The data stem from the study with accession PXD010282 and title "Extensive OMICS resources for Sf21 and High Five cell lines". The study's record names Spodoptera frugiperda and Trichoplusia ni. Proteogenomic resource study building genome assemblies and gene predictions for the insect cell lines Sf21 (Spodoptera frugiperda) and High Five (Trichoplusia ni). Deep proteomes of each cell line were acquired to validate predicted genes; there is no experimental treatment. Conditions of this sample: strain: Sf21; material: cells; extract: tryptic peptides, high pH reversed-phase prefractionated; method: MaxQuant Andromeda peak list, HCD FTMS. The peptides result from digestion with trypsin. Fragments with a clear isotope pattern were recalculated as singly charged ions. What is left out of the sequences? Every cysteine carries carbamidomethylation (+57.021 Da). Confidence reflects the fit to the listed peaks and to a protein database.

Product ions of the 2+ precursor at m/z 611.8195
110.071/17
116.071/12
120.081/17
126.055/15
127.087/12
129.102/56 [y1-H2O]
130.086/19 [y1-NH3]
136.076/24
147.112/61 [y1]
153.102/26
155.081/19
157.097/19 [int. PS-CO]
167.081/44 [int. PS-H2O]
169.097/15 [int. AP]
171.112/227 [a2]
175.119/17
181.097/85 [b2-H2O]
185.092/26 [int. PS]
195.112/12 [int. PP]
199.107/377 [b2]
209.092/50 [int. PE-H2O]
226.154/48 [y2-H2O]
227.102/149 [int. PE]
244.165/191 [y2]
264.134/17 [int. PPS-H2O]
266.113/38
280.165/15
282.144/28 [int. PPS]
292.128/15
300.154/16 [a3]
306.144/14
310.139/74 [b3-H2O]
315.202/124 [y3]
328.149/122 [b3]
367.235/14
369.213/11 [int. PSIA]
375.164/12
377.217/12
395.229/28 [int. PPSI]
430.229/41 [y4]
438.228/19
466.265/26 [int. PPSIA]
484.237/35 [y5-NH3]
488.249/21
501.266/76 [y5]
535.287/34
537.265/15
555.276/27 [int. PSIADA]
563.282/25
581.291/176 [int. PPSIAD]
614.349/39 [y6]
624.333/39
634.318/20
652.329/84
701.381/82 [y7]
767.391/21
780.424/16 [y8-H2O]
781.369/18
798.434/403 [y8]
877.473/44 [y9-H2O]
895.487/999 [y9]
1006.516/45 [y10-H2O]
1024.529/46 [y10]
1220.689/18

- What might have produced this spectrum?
  TPEPPSIADAPK (prob. 99%)

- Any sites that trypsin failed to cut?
  Zero missed sites.